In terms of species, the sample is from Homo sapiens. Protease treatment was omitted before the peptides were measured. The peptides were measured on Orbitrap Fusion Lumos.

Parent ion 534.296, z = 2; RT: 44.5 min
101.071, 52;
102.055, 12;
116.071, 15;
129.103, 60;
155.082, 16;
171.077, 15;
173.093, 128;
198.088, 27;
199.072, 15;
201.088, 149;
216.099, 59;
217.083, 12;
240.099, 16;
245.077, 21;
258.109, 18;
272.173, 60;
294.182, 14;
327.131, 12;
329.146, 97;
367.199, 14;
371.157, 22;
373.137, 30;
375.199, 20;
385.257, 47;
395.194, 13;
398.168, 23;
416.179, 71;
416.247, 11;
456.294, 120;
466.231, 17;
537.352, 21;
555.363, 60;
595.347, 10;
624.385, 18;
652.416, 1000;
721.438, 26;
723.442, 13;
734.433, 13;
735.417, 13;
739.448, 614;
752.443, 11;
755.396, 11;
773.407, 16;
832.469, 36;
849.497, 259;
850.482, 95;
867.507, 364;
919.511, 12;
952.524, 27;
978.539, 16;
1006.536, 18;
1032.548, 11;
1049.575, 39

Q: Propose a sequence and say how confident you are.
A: QAESPLGIRP
Certainty: 99%
Alternative assignments: none found

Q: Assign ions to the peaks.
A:
m/z 116.071: y1
m/z 272.173: y2
m/z 385.257: y3
m/z 555.363: y5
m/z 652.416: y6
m/z 739.448: y7
m/z 329.146: b3
m/z 416.179: b4
m/z 952.524: b9
m/z 721.438: y7-H2O
m/z 850.482: y8-H2O
m/z 398.168: b4-H2O
m/z 101.071: a1
m/z 173.093: int(AE-CO)
m/z 199.072: int(ES-H2O)
m/z 201.088: int(AE)
m/z 217.083: int(ES)
m/z 537.352: int(PLGIR)
m/z 102.055: immonium E